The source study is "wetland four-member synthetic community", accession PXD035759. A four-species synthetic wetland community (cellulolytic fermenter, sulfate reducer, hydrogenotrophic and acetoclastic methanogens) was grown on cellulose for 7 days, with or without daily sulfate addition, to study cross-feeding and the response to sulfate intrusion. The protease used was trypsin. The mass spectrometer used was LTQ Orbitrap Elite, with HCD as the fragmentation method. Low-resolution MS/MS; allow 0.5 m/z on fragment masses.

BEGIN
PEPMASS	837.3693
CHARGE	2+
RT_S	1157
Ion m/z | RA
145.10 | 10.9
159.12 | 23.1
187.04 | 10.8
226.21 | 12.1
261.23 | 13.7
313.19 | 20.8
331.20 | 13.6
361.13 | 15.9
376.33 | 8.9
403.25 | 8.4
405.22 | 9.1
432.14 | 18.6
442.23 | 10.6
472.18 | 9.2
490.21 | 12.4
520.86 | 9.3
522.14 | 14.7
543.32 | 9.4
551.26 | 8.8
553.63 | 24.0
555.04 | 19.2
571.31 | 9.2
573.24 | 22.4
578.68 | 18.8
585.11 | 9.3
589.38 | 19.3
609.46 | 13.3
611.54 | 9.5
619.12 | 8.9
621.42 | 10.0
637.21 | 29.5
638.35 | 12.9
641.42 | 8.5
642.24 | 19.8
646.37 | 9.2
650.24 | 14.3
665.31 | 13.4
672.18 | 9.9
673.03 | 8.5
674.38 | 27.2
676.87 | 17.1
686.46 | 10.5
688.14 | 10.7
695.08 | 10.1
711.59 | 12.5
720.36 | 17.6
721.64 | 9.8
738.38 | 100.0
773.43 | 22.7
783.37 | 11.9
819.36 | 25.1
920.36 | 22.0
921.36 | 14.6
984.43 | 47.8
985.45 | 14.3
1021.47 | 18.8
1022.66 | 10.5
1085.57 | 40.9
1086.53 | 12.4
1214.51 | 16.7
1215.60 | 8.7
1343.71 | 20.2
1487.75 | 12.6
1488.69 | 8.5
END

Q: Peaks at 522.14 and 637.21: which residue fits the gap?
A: For a gap of 115.07, the match is aspartate (D), with residue mass 115.03.

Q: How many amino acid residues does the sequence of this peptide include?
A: Length: 15 residues.

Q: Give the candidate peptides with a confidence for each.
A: VSGSEETFVTDM[Oxidation]NNK
Match probability: 99%

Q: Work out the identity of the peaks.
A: 159.12 a2, 187.04 b2, 226.21 b3-H2O, 261.23 y2, 313.19 b4-H2O, 331.20 b4, 432.14 a5, 442.23 b5-H2O, 522.14 y4, 543.32 y9++, 571.31 b6-H2O, 589.38 b6, 637.21 y5, 638.35 y5 iso1, 672.18 b7-H2O or y11++, 720.36 y6-H2O, 738.38 y6, 819.36 b8-H2O or y7-H2O, 984.43 y8, 985.45 y8 iso1, 1085.57 y9, 1086.53 y9 iso1, 1214.51 y10, 1215.60 y10 iso1, 1343.71 y11, 1487.75 y13, 1488.69 y13 iso1

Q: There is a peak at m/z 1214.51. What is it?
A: mz=1214.51; ion=y10; description=the last 10 residues (ETFVTDMNNK), charge 1+

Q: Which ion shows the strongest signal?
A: At m/z 738.38 the ion is y6, which denotes the last 6 residues (TDMNNK), charge 1+.